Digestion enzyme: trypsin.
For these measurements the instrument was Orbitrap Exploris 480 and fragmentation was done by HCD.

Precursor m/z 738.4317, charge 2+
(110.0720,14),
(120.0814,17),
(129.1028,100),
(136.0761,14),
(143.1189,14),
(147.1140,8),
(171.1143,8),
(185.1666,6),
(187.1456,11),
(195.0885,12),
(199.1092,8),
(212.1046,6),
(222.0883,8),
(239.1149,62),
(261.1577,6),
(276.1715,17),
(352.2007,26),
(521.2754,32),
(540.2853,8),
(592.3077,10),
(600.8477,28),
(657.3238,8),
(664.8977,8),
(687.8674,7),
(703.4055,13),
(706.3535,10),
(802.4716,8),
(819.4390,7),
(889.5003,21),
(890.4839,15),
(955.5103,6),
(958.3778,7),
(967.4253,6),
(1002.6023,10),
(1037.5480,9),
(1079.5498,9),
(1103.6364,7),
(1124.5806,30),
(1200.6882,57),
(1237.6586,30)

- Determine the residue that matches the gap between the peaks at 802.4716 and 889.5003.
  The step is 87.0287; serine (S) has residue mass 87.0320 and matches it.

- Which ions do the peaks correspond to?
  129.1028 -> y1-H2O | 1200.6882 -> y12 | 600.8477 -> y12^2+ | 352.2007 -> y7^2+ | 889.5003 -> y9 | 120.0814 -> imm. F | 276.1715 -> b2 | 703.4055 -> y7 | 1002.6023 -> y10 | 147.1140 -> y1 | 802.4716 -> y8 | 664.8977 -> y13^2+ | 1103.6364 -> y11

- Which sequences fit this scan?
  * FKPTLSVTAAELAK: 0.99

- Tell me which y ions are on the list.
  y1, y7, y8, y9, y10, y11, y12 and y13.

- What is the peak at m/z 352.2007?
  Ion: y7^2+. m/z: 352.2007. Corresponds to the last 7 residues (TAAELAK), charge 2+.